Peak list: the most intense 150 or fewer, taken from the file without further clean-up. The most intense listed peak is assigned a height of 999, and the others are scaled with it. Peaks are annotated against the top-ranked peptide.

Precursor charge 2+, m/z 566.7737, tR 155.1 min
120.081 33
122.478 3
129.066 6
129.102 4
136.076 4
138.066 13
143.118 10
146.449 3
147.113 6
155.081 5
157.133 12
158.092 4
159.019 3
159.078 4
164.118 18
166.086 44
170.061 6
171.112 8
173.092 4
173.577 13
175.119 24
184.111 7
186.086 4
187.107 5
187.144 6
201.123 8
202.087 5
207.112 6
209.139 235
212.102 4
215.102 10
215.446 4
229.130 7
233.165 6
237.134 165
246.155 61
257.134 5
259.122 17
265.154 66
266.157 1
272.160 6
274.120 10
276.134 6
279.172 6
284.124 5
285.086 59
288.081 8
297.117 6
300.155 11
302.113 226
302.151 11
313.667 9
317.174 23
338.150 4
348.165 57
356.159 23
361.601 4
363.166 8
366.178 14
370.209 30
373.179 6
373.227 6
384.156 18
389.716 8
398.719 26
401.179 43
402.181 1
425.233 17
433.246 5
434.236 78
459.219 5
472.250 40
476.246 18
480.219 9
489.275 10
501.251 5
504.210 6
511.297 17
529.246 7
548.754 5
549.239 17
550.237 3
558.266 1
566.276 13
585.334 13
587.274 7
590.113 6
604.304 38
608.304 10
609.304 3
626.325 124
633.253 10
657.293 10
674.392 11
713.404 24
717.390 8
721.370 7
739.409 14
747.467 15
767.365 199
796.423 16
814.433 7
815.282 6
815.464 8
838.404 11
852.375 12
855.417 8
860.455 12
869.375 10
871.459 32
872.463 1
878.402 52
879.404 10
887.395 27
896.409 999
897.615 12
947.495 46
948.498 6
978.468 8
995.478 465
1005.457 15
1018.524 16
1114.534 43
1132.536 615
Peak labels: 175.119 y1; 246.155 y2; 476.246 y4; 604.304 y5; 767.365 y6; 896.409 y7; 995.478 y8; 237.134 b2; 366.178 b3; 657.293 b5; 887.395 b7; 158.092 y1-NH3; 229.130 y2-NH3; 459.219 y4-NH3; 587.274 y5-NH3; 878.402 y7-H2O; 348.165 b3-H2O; 869.375 b7-H2O; 209.139 a2; 1132.536 precursor; 136.076 immonium Y; 879.404 y7-H2O iso1
Proposed sequence: HVEYQTEAR [0.99]
Modifications: none | Formula: C48H73N15O17 | Calculated monoisotopic mass: 1131.5309 Da | Precursor mass error: +1.7 ppm | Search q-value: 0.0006 | Taxon: Schaalia odontolytica | Peptide ends: one end was not made by the enzyme | Order taken from the database: T6-E7

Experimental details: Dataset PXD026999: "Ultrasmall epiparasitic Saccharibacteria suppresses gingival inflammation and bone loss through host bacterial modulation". Taxonomy: Schaalia odontolytica. The digestion used trypsin. Instrument of acquisition: Orbitrap Fusion.